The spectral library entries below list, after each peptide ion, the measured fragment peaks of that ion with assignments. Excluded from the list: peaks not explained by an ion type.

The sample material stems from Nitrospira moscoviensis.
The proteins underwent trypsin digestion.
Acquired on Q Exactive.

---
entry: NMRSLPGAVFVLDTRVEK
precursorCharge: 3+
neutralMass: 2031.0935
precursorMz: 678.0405
msms:
  147.113: 26  # y1
  155.081: 10  # int(PG)
  201.124: 10  # int(SL)
  219.149: 35  # int(VF-CO)
  226.119: 9  # int(PGA)
  247.145: 17  # int(VF)
  325.187: 12  # int(PGAV)
  414.214: 31  # b8++
  463.745: 12  # b9++
  486.267: 14  # int(LDTR)
  602.313: 17  # b5
  632.375: 100  # y5
  729.395: 9  # y6-H2O
  747.401: 44  # y6
  756.385: 23  # b7
  799.425: 30  # a8
  827.421: 100  # b8
  860.484: 78  # y7
  898.494: 52  # a9
  926.490: 76  # b9
  959.552: 43  # y8
  1045.564: 17  # a10
  1073.556: 28  # b10
  1106.625: 37  # y9
Match probability: 99%